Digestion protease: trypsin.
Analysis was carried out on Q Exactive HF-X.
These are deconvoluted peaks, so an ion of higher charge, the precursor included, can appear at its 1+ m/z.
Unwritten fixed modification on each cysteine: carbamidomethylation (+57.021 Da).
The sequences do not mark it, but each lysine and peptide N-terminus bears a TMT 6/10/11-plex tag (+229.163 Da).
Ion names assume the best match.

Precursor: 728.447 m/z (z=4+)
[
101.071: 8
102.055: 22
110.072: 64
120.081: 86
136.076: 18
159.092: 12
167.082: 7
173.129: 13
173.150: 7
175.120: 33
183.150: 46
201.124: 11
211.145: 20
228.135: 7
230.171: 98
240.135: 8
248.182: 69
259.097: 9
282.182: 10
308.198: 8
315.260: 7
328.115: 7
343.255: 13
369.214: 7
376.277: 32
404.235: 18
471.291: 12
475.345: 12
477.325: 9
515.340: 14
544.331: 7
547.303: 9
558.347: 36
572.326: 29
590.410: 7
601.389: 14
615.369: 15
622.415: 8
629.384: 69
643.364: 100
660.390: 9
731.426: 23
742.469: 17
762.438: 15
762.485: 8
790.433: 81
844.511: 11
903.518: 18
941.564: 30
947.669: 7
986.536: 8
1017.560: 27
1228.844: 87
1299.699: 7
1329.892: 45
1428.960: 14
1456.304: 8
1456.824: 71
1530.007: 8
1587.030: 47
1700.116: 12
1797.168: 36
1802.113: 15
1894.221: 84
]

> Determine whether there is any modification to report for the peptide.
The answer is no.

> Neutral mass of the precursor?
Result 2909.759 Da; calc: (m/z − 1.00728) × 4.

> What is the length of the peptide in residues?
Peptide length = 22 residues.

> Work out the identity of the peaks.
120.08: imm(F), 173.13: internal-TV-CO, 183.15: internal-PI-CO, 201.12: internal-TV, 211.15: internal-PI, 228.14: internal-IN, 230.17: cleaved tag, 240.14: internal-PAA, 282.18: internal-PAL, 308.20: internal-PPI, 369.21: internal-PIGT, 376.28: y_1, 404.24: b_2, 477.33: y_2, 544.33: a_4, 572.33: b_4, 590.41: y_3, 615.37: a_5, 643.36: b_5, 762.44: a_6, 790.43: b_6, 903.52: b_7, 947.67: y_4, 1017.56: b_8, 1228.84: y_7, 1329.89: y_8, 1428.96: y_9, 1530.01: y_10, 1587.03: y_11, 1700.12: y_12, 1797.17: y_13, 1894.22: y_14

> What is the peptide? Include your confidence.
SSPAAFINPPIGTVTPALKLTK
Match probability: 99%

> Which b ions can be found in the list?
b2, b4, b5, b6, b7 and b8.

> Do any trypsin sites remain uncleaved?
The peptide has 1, after K19.